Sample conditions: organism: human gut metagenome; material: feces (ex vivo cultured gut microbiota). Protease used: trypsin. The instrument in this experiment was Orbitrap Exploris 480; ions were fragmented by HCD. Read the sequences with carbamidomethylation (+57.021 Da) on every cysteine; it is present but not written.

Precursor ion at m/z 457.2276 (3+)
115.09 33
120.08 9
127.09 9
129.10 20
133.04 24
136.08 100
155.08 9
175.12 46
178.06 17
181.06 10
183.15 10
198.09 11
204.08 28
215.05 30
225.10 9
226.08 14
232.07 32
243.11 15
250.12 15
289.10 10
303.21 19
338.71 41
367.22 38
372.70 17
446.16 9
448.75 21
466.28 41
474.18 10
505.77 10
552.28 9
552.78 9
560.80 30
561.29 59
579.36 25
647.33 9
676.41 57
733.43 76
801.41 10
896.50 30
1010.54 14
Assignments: y1 175.12; y2 303.21; y3 466.28; y4 579.36; y5 676.41; y5 2+ 338.71; y6 733.43; y6 2+ 367.22; y7 896.50; y7 2+ 448.75; y8 1010.54; y8 2+ 505.77; b2 232.07; b4 474.18; y9-NH3 2+ 561.29; a2 204.08; GP-CO internal 127.09; GP internal 155.08; QN internal 243.11; CQ internal 289.10; Imm-C(cam) 133.04; Imm-Y 136.08
Best candidate: ACQNYGPLYKR
Assignment confidence: 99%
Modifications: only the fixed ones
Elemental formula: C60H92N18O17S
Calculated mass: 1368.6609 Da
Backbone bonds with an ion: 9 of 10
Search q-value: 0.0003
Neutral mass: 1368.661 Da